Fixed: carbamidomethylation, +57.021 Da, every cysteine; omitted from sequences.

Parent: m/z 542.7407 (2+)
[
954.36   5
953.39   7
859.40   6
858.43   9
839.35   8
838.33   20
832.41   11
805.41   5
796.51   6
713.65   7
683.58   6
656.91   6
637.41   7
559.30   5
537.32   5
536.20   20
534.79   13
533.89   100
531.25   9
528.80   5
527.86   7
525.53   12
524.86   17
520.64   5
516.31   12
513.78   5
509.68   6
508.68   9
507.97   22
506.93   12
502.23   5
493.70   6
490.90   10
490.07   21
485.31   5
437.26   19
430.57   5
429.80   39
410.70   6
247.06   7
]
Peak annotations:
247.06,b2+
437.26,y3+
531.25,b5-H2O+
533.89,p-H2O++
536.20,y4+
537.32,y4+ iso1
637.41,y5+
838.33,y7+
839.35,y7+ iso1
953.39,y8+
Possible peptides:
- MDSNTVFDR	very strong
PTMs: none | Mass error: +1.2 ppm | Explained intensity: 41% | Backbone bonds with an ion: 5 of 8 | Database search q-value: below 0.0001 | Precursor neutral mass: 1083.467 Da

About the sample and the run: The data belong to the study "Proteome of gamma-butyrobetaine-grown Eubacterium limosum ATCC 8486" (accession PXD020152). Material from Eubacterium limosum was analysed. Recorded for this sample: strain: ATCC 8486; genome: CP019962.1; material: cells; treatment: gamma-butyrobetaine as growth substrate; dose: 50 mM; medium: defined anaerobic low salt medium. Digestion: trypsin. Acquired on Orbitrap Fusion. Fragment masses are of low resolution, good to about 0.5 m/z.